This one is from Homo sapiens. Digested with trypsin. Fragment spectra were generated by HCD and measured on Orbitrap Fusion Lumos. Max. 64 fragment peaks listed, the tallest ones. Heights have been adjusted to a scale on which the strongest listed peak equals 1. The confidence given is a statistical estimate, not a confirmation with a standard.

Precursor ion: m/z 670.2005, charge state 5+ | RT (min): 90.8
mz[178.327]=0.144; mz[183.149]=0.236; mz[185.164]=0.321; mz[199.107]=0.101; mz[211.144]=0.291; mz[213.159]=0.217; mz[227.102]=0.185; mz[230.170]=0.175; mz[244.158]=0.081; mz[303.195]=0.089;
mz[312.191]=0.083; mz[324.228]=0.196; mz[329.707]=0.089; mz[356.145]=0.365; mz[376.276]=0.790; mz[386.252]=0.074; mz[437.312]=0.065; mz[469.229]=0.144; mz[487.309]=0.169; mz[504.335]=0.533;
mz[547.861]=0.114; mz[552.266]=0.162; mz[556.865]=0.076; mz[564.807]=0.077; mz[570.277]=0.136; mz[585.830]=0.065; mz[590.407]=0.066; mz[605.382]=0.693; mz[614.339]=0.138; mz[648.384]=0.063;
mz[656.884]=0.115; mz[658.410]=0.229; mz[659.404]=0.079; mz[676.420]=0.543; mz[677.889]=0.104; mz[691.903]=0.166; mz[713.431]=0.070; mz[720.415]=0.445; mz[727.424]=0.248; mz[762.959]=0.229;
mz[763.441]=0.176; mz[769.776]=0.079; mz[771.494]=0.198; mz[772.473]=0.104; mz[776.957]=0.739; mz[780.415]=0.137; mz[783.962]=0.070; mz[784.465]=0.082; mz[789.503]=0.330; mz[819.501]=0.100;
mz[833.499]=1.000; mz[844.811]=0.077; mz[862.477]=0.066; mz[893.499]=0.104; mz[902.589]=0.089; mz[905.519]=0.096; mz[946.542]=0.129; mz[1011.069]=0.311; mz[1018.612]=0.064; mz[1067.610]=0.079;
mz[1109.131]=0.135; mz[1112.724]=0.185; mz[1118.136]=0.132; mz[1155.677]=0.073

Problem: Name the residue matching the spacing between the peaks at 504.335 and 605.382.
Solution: Spacing 101.047 -> threonine (T), residue mass 101.048.

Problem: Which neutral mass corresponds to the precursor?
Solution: Applying (m/z − 1.00728) × 5 yields 3345.966 Da.

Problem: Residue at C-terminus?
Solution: Residue: lysine (K).

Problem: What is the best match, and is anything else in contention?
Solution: {"VLVAQHDVYK[+229.1629]GLLPEELTPLILATQK[+229.1629]": 0.99}

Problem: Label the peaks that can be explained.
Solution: 183.149 (internal LP-CO); 185.164 (a2); 199.107 (internal TP); 211.144 (internal LP); 213.159 (b2); 227.102 (internal PE); 230.170 (whole tag); 244.158 (y2-NH3^2); 303.195 (y3^2); 312.191 (internal LTP); 324.228 (internal LLP); 329.707 (y4-H2O^2); 356.145 (internal PEE); 376.276 (y1); 386.252 (y5-H2O^2); 437.312 (internal PLIL); 469.229 (internal LPEE); 487.309 (y2-NH3); 504.335 (y2); 547.861 (y8-H2O^2); 556.865 (y8^2); 570.277 (internal PEELT); 605.382 (y3); 648.384 (b6); 658.410 (y4-H2O); 676.420 (y4); 691.903 (b10^2); 720.415 (b11^2); 771.494 (y5-H2O); 772.473 (y5-NH3); 776.957 (b12^2); 783.962 (y12-H2O^2); 784.465 (y12-NH3^2); 789.503 (y5); 833.499 (b13^2); 862.477 (b8); 902.589 (y6); 946.542 (b15^2); 1011.069 (b16^2); 1067.610 (b17^2); 1109.131 (b18-H2O^2); 1112.724 (y8); 1118.136 (b18^2)

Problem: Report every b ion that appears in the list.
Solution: b2, b6, b8, b10, b11, b12, b13, b15, b16, b17 and b18.

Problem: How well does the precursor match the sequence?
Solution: The calculated m/z is 670.2009, so the error is -0.6 ppm.

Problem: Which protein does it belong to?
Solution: Electron transfer flavoprotein subunit alpha, mitochondrial (ETFA, P13804), residues 76 to 101.